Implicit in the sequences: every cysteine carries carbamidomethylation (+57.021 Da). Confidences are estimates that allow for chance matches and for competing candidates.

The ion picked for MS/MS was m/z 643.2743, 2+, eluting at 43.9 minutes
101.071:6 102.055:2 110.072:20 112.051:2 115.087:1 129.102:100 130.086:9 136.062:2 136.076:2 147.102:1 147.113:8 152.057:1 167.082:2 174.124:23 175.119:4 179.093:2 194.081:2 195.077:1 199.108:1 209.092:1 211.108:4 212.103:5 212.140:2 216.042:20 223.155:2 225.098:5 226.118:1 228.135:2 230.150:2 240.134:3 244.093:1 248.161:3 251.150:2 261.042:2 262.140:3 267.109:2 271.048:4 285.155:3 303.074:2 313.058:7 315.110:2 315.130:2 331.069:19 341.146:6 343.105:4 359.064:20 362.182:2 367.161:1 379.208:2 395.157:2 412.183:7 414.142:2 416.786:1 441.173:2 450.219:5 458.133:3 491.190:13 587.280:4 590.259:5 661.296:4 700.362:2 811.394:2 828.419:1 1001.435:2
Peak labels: 129.102 -> y1-H2O | 359.064 -> b2 | 110.072 -> imm H | 216.042 -> imm Y(ph) | 331.069 -> a2 | 130.086 -> y1-NH3 | 147.113 -> y1 | 101.071 -> imm Q | 450.219 -> y4 | 587.280 -> y5 | 262.140 -> y2 | 458.133 -> b3 | 136.076 -> imm Y | 441.173 -> internal-HSTD | 700.362 -> y6 | 811.394 -> y7-NH3 | 379.208 -> internal-QLH | 828.419 -> y7
Call: DY[+79.9663]VQLHSTDK
Probability correct: 99%
Elemental formula: C52H81N14O22P
Monoisotopic mass: 1284.5387 Da
Error: -3.7 ppm
Precursor neutral mass: 1284.534 Da
Order not fixed by the main ion series: D1-Y2, S7-T8

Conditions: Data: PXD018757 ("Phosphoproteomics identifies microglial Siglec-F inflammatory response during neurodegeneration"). Origin (species): Mus musculus. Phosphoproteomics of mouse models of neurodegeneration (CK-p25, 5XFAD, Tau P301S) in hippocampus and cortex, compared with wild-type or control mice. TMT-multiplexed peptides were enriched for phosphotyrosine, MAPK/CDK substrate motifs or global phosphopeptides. Sample conditions: method: TMT labelled, phosphopeptide enrichment, LC-MS/MS; extract: phosphotyrosine enrichment. enzyme=trypsin. MS/MS fragmentation: HCD.